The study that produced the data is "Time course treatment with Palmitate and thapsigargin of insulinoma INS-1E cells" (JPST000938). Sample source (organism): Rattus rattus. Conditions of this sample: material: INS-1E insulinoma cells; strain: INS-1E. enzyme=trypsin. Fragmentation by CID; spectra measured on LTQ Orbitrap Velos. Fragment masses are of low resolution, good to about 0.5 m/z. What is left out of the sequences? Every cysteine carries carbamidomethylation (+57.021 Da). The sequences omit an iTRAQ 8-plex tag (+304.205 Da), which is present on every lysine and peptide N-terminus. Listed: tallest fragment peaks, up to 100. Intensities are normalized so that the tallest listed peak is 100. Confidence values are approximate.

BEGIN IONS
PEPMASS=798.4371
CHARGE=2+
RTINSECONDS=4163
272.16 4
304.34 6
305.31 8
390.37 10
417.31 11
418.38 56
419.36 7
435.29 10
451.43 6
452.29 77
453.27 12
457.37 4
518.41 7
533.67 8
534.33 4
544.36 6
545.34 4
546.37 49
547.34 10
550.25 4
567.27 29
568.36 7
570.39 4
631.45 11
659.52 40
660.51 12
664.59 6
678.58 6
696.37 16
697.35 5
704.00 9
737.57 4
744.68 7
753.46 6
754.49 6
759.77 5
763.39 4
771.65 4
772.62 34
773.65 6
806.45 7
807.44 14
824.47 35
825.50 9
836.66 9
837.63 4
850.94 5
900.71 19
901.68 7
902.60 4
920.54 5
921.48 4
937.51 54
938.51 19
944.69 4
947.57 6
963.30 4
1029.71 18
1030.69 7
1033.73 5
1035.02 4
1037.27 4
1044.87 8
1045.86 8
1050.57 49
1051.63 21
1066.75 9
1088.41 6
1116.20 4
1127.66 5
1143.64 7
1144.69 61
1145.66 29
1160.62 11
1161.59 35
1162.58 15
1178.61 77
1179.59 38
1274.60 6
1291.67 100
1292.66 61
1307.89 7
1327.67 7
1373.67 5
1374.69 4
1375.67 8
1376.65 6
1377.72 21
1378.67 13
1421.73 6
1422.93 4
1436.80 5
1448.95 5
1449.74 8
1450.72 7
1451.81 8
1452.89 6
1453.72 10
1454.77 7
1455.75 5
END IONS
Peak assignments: 272.16 y(2)-NH3 | 390.37 a(1) | 418.38 b(1) | 419.36 b(1) 13C | 435.29 y(3)-NH3 | 452.29 y(3) | 453.27 y(3) 13C | 518.41 a(2) | 546.37 b(2) | 547.34 b(2) 13C | 550.25 y(4)-NH3 | 567.27 y(4) | 568.36 y(4) 13C | 631.45 a(3) | 659.52 b(3) | 660.51 b(3) 13C | 696.37 y(5) | 697.35 y(5) 13C | 744.68 a(4) | 754.49 b(4)-H2O | 772.62 b(4) | 773.65 b(4) 13C | 806.45 y(6)-H2O | 807.44 y(6)-NH3 | 824.47 y(6) | 825.50 y(6) 13C | 900.71 b(5) | 901.68 b(5) 13C | 920.54 y(7)-NH3 | 937.51 y(7) | 938.51 y(7) 13C | 1029.71 b(6) | 1030.69 b(6) 13C | 1050.57 y(8) | 1051.63 y(8) 13C | 1127.66 b(7)-NH3 | 1144.69 b(7) | 1145.66 b(7) 13C | 1160.62 y(9)-H2O | 1161.59 y(9)-NH3 | 1162.58 y(9)-NH3 13C | 1178.61 y(9) | 1179.59 y(9) 13C | 1307.89 b(8) | 1421.73 b(9) | 1422.93 b(9) 13C
Best candidate: LQLLQEDYNR (confidence 99%)
PTMs: only the fixed ones; Molecular formula: C63[13C]7H114N19[15N]O22; Error: -1.6 ppm; Backbone bonds with an ion: 9 of 9; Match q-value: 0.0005